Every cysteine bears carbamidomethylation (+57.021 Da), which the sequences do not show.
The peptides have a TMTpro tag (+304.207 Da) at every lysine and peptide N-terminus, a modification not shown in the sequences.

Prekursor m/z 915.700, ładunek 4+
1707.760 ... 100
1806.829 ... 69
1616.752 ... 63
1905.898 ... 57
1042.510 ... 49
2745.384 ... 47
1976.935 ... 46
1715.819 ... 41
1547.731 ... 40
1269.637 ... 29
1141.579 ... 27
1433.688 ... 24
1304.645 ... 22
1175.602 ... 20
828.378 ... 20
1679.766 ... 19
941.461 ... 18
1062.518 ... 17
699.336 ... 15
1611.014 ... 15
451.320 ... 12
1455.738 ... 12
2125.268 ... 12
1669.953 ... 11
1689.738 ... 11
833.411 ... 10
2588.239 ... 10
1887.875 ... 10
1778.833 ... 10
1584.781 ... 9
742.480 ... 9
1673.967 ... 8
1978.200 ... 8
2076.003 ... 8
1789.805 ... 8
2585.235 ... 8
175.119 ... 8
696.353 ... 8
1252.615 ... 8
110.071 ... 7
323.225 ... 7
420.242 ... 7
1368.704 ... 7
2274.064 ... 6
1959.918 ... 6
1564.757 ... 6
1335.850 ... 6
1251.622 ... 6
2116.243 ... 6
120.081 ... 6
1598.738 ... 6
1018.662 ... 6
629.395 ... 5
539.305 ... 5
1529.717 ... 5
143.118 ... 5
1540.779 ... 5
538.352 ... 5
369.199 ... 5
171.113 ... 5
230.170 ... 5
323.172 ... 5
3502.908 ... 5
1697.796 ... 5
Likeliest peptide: DFEHTQIEENCVVAVESVQVTLECGLGHR
Match probability: 99%
Formula: C149[13C]7H248N42[15N]2O53S2
Calculated mass: 3658.7680 Da
Matched intensity: 70%
Bond coverage: 24 of 28
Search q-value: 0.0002
Observed mass: 3658.771 Da
Residues the ladder does not order: F2-E3, T5-Q6, G25-L26, G27-H28
Peaks accounted for:
y1	175.119
y3	369.199
y5	539.305
y6	699.336
y7	828.378
y8	941.461
y9	1042.510
y10	1141.579
y11	1269.637
y12	1368.704
y13	1455.738
y14	1584.781
b1	420.242
b3	696.353
b4	833.411
b6	1062.518
b7	1175.602
b8	1304.645
b9	1433.688
b10	1547.731
b11	1707.760
b12	1806.829
b13	1905.898
b14	1976.935
b15	2076.003
y11-H2O	1251.622
y11-NH3	1252.615
b10-H2O	1529.717
b11-H2O	1689.738
b12-NH3	1789.805
b13-H2O	1887.875
b14-NH3	1959.918
b17-H2O	2274.064
a11	1679.766
a12	1778.833
int VA-CO	143.118
int VA	171.113
immonium H	110.071
immonium F	120.081

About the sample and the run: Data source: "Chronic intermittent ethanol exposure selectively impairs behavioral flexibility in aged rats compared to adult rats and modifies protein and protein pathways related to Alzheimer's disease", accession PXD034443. Material from Rattus norvegicus was analysed. Digestion of the proteins employed trypsin. Spectra were acquired on Q Exactive HF.